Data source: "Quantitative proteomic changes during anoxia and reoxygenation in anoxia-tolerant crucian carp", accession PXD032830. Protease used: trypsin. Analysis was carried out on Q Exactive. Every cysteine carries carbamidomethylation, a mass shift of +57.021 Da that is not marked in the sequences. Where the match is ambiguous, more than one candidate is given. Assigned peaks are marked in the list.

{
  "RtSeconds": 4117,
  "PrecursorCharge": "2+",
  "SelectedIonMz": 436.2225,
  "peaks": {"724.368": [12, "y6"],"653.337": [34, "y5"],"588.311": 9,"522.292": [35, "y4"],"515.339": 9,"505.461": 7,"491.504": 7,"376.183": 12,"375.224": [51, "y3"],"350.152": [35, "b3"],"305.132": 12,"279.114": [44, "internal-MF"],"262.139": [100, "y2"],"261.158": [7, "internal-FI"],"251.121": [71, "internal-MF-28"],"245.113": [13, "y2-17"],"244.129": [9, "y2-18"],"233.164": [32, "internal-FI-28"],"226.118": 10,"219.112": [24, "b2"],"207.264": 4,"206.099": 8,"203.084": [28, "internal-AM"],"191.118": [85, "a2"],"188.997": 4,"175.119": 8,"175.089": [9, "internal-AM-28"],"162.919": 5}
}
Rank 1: FAMFIDK
Certainty: secure
Mods: none | Formula: C42H62N8O10S | Mass error: -0.6 ppm | Neutral mass: 870.430 Da | Stretches of unproven order: D6-K7